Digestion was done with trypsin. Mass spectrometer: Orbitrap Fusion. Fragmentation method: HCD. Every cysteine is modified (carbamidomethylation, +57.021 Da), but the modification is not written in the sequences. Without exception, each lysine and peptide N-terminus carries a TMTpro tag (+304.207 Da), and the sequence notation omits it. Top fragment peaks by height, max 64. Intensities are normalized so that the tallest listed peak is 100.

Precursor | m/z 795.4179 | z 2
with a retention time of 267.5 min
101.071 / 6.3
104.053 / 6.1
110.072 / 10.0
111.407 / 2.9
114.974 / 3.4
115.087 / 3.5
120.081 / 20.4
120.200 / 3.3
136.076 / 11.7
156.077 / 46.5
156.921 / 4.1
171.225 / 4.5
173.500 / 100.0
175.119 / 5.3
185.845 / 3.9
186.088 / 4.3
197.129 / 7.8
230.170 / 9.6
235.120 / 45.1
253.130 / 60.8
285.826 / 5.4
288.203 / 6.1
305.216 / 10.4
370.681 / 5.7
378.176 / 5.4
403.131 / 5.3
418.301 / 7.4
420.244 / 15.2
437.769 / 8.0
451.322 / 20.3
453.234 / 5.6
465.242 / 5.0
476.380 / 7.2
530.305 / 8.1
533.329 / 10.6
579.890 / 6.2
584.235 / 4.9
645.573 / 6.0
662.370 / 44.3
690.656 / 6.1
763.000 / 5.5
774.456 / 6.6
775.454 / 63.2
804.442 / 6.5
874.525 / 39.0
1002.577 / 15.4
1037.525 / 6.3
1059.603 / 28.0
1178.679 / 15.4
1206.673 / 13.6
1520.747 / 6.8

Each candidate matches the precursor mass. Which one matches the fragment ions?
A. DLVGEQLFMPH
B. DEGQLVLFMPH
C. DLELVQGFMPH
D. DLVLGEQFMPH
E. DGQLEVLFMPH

C: DLELVQGFMPH.

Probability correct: 99%
Marked peaks: 156.077 (y1), 253.130 (y2), 420.244 (b1), 533.329 (b2), 662.370 (b3), 775.454 (b4), 874.525 (b5), 1002.577 (b6), 1059.603 (b7), 1206.673 (b8), 235.120 (y2-H2O), 1178.679 (a8), 186.088 (int(QG)), 101.071 (immonium Q), 104.053 (immonium M), 110.072 (immonium H), 120.081 (immonium F), 305.216 (intact tag)